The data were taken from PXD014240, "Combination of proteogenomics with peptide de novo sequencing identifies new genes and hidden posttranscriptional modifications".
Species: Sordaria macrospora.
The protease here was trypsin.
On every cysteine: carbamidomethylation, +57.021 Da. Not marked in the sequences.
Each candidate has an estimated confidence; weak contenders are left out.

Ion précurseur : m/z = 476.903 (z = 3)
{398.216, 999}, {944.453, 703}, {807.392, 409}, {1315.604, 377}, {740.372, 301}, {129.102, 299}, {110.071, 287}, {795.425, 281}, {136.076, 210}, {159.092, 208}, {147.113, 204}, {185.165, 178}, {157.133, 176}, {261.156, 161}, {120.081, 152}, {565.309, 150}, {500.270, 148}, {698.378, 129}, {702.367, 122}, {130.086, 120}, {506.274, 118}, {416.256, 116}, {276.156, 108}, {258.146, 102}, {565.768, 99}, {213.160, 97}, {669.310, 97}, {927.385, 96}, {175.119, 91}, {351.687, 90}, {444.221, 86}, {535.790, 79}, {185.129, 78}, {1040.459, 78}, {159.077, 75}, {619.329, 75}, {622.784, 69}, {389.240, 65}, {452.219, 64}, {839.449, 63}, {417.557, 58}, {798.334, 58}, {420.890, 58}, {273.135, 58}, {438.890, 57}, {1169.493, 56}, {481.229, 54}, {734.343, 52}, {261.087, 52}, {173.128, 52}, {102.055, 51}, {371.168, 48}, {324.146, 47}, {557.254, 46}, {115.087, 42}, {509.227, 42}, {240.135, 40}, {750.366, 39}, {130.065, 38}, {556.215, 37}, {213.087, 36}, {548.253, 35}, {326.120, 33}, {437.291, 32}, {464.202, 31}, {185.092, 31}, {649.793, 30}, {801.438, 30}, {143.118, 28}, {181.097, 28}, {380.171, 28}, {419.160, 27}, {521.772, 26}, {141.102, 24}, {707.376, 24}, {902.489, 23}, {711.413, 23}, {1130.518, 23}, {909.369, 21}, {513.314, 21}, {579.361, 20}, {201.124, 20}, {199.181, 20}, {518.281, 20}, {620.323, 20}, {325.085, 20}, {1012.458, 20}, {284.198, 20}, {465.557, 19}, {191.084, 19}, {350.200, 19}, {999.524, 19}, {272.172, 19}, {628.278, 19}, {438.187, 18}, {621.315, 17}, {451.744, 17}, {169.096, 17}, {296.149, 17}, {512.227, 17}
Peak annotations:
ion	m/z
y1 +K	147.113
y2 +E	276.156
y3 +I	389.240
y4 +E	518.281
y5 +T	619.329
y6 +M	750.366
y7 +G	807.392
y8 +H	944.453
y9 +W	1130.518
y9^2	565.768
y10^2 +N	622.784
y11 +A	1315.604
b2 +IA	185.129
b9	1040.459
y1-18	129.102
y1-17	130.086
y2-18	258.146
y4-18	500.270
y9-17^2	557.254
y11-17^2	649.793
b9-17^2	512.227
a2	157.133
internal GMTE	419.160
internal NWH	438.187
internal ANWH	509.227
immonium E	102.055
immonium H	110.071
immonium W	159.092
Peptide call: IANWHGMTEIEK
Est. probability: 99%
Next best: none
Modifications: none; Calculated mass: 1427.6867 Da; Explained intensity: 42%; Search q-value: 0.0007; Source protein: Uncharacterized protein (SMACR_07775, A0A8S8ZPI2); Location: 221-232; Species: Sordaria macrospora; Order not shown by the fragments: none